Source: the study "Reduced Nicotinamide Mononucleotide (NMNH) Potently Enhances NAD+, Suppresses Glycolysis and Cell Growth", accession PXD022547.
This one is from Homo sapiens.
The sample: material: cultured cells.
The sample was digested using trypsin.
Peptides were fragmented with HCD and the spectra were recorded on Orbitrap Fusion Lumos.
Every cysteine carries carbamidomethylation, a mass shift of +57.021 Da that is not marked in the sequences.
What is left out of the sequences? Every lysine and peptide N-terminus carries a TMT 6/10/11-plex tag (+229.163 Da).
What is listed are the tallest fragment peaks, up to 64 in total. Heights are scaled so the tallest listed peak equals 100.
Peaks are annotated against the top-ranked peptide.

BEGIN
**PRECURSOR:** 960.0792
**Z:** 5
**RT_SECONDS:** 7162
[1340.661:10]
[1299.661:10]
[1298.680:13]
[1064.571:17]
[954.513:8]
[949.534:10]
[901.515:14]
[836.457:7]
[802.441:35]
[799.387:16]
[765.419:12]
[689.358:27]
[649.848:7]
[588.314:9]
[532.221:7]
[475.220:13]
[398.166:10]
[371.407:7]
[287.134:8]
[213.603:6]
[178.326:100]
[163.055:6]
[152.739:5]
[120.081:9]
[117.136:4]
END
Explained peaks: 120.081: imm. F; 287.134: y2-NH3; 398.166: int(PDGQ); 475.220: y4; 588.314: y5; 649.848: y12^2; 689.358: y6; 765.419: b4; 802.441: y7; 836.457: b5; 901.515: y8; 949.534: b6; 1064.571: b7; 1298.680: y12; 1340.661: b9
Top candidate: LCYVALDFEQEM[Oxidation]ATAASSSSLEKSYELPDGQVITIGNER
Match probability: 0.90
Mods: oxidation on M12; Elemental formula: C202[13C]8H333N49[15N]2O72S2; Calculated monoisotopic mass: 4795.3614 Da; Precursor neutral mass: 4795.360 Da